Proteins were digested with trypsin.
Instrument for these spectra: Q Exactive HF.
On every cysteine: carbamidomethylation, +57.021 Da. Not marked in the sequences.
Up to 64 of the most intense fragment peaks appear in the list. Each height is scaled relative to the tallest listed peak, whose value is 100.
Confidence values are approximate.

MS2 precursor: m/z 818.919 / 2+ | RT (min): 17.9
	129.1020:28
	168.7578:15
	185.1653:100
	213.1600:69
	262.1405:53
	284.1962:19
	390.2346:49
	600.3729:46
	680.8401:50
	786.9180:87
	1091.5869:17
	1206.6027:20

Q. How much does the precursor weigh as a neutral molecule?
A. With 1.00728 as the proton mass, (m/z − 1.00728) × 2 = 1635.823 Da.

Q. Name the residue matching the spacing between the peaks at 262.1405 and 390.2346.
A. Gap of 128.0941 observed, consistent with residue mass 128.0950 for lysine (K).

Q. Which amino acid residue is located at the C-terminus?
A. K (lysine).

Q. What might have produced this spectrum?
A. VLAM(ox)DESM(ox)KPIKDK
Probability: 99%

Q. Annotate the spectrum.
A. 185.1653 a2, 786.9180 parent-CH4SO++, 213.1600 b2, 262.1405 y2, 390.2346 y3, 600.3729 y5, 129.1020 y1-H2O, 1206.6027 y10, 284.1962 b3, 1091.5869 y9